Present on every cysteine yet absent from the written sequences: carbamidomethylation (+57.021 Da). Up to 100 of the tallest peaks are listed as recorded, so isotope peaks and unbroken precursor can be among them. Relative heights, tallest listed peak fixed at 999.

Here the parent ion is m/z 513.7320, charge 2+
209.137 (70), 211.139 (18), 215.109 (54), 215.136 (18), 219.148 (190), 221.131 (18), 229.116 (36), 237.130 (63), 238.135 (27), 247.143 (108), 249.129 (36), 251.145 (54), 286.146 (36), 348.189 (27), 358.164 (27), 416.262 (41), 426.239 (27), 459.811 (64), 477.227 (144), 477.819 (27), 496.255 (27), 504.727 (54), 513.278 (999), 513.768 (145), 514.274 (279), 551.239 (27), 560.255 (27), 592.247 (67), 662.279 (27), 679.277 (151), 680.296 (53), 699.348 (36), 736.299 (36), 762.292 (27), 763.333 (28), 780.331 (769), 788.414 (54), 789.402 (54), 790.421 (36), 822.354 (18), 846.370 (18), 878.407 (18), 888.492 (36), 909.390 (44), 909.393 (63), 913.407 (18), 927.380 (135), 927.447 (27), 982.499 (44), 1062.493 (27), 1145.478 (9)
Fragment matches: 780.331: y_7, 219.148: a_2, 679.277: y_6, 477.227: y_4, 927.380: y_8, 247.143: b_2, 592.247: y_5, 504.727: precursor-H2O++, 909.390: y_8-H2O, 348.189: b_3
Best hit: VFTSDNGMR, probability 90%
Mods: none; Mass error: -10.3 ppm; Matched intensity: 38%; Backbone bonds with an ion: 5 of 8; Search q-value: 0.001; Measured neutral mass: 1025.449 Da

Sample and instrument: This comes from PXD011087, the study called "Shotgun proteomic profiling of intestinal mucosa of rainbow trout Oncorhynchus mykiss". Species: Oncorhynchus mykiss. Experimental condition: material: posterior intestinal mucosa; treatment: mock exposure (sterile tryptic soya broth); time: 3 days post exposure; extract: FASP tryptic digest. Protease: trypsin. MS used: TripleTOF 5600.